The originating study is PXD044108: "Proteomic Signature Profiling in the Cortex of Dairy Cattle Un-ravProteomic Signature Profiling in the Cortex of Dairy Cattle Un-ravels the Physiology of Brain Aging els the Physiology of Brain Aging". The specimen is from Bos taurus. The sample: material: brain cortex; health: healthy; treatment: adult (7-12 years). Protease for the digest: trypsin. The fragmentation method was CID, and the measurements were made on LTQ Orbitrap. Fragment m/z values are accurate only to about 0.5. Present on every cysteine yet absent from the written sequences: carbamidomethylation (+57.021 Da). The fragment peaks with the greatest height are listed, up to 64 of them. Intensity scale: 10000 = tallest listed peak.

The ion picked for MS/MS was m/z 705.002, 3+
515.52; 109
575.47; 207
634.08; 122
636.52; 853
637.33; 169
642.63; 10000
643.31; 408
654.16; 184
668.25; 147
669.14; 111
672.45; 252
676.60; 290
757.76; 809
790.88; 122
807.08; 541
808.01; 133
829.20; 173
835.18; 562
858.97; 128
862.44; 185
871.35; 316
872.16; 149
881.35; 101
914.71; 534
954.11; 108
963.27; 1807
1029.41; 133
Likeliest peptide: STPSQVTPAEEKDGHSPMSK
Assignment confidence: good, 90%
Mods: none | Calculated mass: 2111.9793 Da | Share of listed intensity explained: 80% | Bond coverage: 5 of 19 | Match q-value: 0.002 | Species: Bos taurus | Precursor neutral mass: 2111.984 Da | Residues the ladder does not order: S1-T2, T7-K20
Fragment assignments:
515.52; 109 = ?
575.47; 207 = ?
634.08; 122 = ?
636.52; 853 = y18-H2O+++
637.33; 169 = ?
642.63; 10000 = y18+++
643.31; 408 = ?
654.16; 184 = ?
668.25; 147 = ?
669.14; 111 = ?
672.45; 252 = ?
676.60; 290 = ?
757.76; 809 = y14++
790.88; 122 = ?
807.08; 541 = y15++
808.01; 133 = ?
829.20; 173 = ?
835.18; 562 = ?
858.97; 128 = ?
862.44; 185 = ?
871.35; 316 = y16++
872.16; 149 = ?
881.35; 101 = ?
914.71; 534 = y17++
954.11; 108 = ?
963.27; 1807 = y18++
1029.41; 133 = ?